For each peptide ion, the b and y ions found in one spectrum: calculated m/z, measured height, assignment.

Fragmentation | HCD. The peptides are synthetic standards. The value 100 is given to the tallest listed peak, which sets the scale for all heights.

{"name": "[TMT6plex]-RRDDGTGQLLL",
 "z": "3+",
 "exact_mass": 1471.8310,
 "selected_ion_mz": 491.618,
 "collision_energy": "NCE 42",
 "mz_values": [132.102, 245.186, 271.690, 329.203, 386.271, 386.717, 415.228, 465.751, 494.262, 542.372, 544.291, 558.291, 614.833, 657.399, 772.426, 987.517],
 "intensity_values": [13, 6, 8, 6, 3, 29, 2, 3, 46, 2, 82, 100, 7, 2, 1, 1],
 "label": ["y1+", "y2+", "b2++", "b3++", "b1+", "b4++", "b5++", "b6++", "b7++", "b2+", "y10++", "b8++", "b9++", "b3+", "b4+", "b7+"]}

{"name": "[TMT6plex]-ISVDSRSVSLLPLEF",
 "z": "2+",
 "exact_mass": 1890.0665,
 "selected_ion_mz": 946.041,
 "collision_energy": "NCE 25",
 "mz_values": [295.129, 343.254, 430.286, 505.266, 529.355, 537.311, 580.827, 618.350, 637.369, 644.382, 693.911, 731.414, 742.438, 798.980, 818.466, 863.501, 887.515, 917.534, 1073.615, 1160.647, 1247.699, 1273.731, 1362.726, 1386.815, 1548.827],
 "intensity_values": [4, 13, 3, 65, 3, 2, 2, 13, 7, 49, 64, 2, 8, 36, 2, 100, 3, 2, 3, 2, 26, 7, 2, 33, 6],
 "label": ["y2+", "b1+", "b2+", "y4+", "b3+", "b8++", "b9++", "y5+", "b10++", "b4+", "b11++", "b5+", "b12++", "b13++", "y7+", "b14++", "b6+", "y8+", "b8+", "b9+", "y11+", "b10+", "y12+", "b11+", "y14+"]}

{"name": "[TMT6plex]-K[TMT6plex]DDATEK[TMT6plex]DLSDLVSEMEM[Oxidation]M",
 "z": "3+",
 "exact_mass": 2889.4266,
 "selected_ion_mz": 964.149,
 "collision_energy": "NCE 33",
 "mz_values": [150.058, 297.094, 351.731, 409.245, 426.136, 702.455, 738.437, 795.951, 817.482, 852.493, 896.009, 953.522, 1010.064, 1059.599, 1103.115, 1167.636, 1233.156, 1297.677],
 "intensity_values": [11, 62, 17, 30, 12, 12, 12, 54, 15, 14, 19, 100, 49, 81, 25, 49, 29, 18],
 "label": ["y1+", "y2+", "b2++", "b3++", "y3+", "b2+", "b7++", "b8++", "b3+", "b9++", "b10++", "b11++", "b12++", "b13++", "b14++", "b15++", "b16++", "b17++"]}

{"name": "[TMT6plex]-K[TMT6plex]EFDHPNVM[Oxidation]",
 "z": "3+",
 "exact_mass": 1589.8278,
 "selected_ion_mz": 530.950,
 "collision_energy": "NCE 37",
 "mz_values": [166.053, 265.122, 358.739, 432.273, 476.217, 489.787, 558.316, 606.843, 663.864, 978.566, 1115.625],
 "intensity_values": [7, 4, 3, 2, 4, 100, 63, 1, 6, 7, 1],
 "label": ["y1+", "y2+", "b2++", "b3++", "y4+", "b4++", "b5++", "b6++", "b7++", "b4+", "b5+"]}

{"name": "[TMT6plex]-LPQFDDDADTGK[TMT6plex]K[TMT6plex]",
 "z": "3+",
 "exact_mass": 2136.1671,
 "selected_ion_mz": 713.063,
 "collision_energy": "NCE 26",
 "mz_values": [343.254, 376.276, 395.781, 440.307, 446.305, 503.818, 539.337, 568.366, 596.851, 654.364, 785.412, 830.461, 849.441, 881.457, 891.603, 897.967, 945.488, 1060.515, 1246.579],
 "intensity_values": [49, 2, 2, 1, 52, 2, 35, 3, 15, 16, 6, 7, 3, 3, 3, 100, 6, 11, 17],
 "label": ["b1+", "y1+", "y3++", "b2+", "y4++", "y5++", "y6++", "b3+", "y7++", "y8++", "y10++", "b5+", "y11++", "b12++", "y4+", "y12++", "b6+", "b7+", "b9+"]}

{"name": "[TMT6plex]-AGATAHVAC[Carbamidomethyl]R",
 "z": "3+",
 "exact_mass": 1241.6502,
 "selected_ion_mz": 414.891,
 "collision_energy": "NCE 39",
 "mz_values": [168.078, 175.119, 301.207, 321.661, 335.150, 358.229, 369.708, 406.187, 429.266, 505.255, 530.314, 601.351, 642.314, 713.351, 942.457],
 "intensity_values": [1, 100, 16, 6, 7, 22, 5, 36, 42, 44, 53, 32, 9, 2, 2],
 "label": ["y2++", "y1+", "b1+", "y5++", "y2+", "b2+", "b6++", "y3+", "b3+", "y4+", "b4+", "b5+", "y5+", "y6+", "y9+"]}

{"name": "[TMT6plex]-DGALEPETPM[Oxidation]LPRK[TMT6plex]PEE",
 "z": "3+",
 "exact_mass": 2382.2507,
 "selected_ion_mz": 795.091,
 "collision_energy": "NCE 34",
 "mz_values": [148.060, 345.197, 374.156, 402.219, 444.261, 473.256, 492.787, 549.329, 586.340, 671.374, 715.382, 721.897, 731.414, 786.419, 812.435, 834.945, 941.478, 984.568, 1042.525],
 "intensity_values": [3, 44, 7, 16, 1, 48, 14, 8, 44, 6, 100, 8, 18, 2, 6, 5, 19, 7, 8],
 "label": ["y1+", "b1+", "y3+", "b2+", "y5++", "b3+", "y6++", "y7++", "b4+", "y9++", "b5+", "y10++", "y4+", "y11++", "b6+", "y12++", "b7+", "y6+", "b8+"]}

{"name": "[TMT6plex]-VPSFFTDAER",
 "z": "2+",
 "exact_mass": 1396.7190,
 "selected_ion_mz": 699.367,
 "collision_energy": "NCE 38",
 "mz_values": [175.119, 304.162, 329.239, 375.199, 426.291, 490.226, 513.323, 535.251, 591.273, 660.392, 738.342, 807.460, 885.410, 908.508, 972.442, 1023.535, 1069.495, 1094.572, 1223.615],
 "intensity_values": [50, 4, 100, 74, 1, 4, 5, 2, 4, 13, 5, 4, 3, 1, 5, 8, 57, 2, 2],
 "label": ["y1+", "y2+", "b1+", "y3+", "b2+", "y4+", "b3+", "y9++", "y5+", "b4+", "y6+", "b5+", "y7+", "b6+", "y8+", "b7+", "y9+", "b8+", "b9+"]}